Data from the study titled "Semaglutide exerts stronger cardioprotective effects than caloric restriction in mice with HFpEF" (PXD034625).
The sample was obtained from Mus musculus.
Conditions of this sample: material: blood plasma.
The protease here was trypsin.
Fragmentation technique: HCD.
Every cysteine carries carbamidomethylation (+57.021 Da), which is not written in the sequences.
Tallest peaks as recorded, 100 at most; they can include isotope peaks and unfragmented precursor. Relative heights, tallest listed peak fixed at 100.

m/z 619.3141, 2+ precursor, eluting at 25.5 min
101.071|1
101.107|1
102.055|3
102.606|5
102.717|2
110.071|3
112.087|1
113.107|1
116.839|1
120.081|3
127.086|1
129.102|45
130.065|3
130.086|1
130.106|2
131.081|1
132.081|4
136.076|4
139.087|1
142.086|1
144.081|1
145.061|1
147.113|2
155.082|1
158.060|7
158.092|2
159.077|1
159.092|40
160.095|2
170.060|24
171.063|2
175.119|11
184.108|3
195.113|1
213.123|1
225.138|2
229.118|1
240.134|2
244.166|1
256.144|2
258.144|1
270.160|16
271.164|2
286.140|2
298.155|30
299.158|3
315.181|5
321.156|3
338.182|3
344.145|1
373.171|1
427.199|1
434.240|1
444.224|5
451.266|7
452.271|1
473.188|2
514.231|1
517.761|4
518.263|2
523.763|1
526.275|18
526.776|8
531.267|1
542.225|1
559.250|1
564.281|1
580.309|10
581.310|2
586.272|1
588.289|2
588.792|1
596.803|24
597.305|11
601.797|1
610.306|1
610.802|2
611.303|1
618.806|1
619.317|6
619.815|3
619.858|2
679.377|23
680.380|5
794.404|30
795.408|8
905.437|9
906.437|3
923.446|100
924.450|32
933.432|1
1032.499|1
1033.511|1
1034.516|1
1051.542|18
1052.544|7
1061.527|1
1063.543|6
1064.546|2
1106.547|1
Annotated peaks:
m/z 101.107: Imm-K
m/z 102.055: Imm-E
m/z 112.087: Imm-R-NH3
m/z 136.076: Imm-Y
m/z 158.092: y1-NH3
m/z 159.092: Imm-W
m/z 160.095: Imm-W M+1
m/z 175.119: y1
m/z 229.118: internal VE
m/z 240.134: internal KE-H2O
m/z 258.144: internal KE
m/z 298.155: b2-NH3
m/z 299.158: b2-NH3 M+1
m/z 315.181: b2
m/z 321.156: y2-NH3
m/z 338.182: y2
m/z 344.145: internal EDV
m/z 373.171: internal KED
m/z 427.199: b3-NH3
m/z 434.240: y3-NH3
m/z 444.224: b3
m/z 451.266: y3
m/z 452.271: y3 M+1
m/z 473.188: internal EDVE
m/z 517.761: y8-NH3(2+)
m/z 518.263: y8-NH3(2+) M+1
m/z 526.275: y8(2+)
m/z 526.776: y8(2+) M+1
m/z 542.225: b4-NH3
m/z 559.250: b4
m/z 580.309: y4
m/z 581.310: y4 M+1
m/z 610.306: precursor-H2O(2+)
m/z 610.802: precursor-NH3(2+)
m/z 611.303: precursor-NH3(2+) M+1
m/z 619.317: precursor(2+)
m/z 619.815: precursor(2+) M+1
m/z 679.377: y5
m/z 680.380: y5 M+1
m/z 794.404: y6
m/z 795.408: y6 M+1
m/z 905.437: y7-H2O
m/z 906.437: y7-H2O M+1
m/z 923.446: y7
m/z 924.450: y7 M+1
m/z 1034.516: y8-NH3
m/z 1051.542: y8
m/z 1052.544: y8 M+1
Candidate peptides:
- WKEDVELYR, 0.99
Mass error: -0.2 ppm
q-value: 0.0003
From protein: Apolipoprotein A-I (Apoa1, Q00623)
Position in protein: 131-139
Residues the ladder does not order: none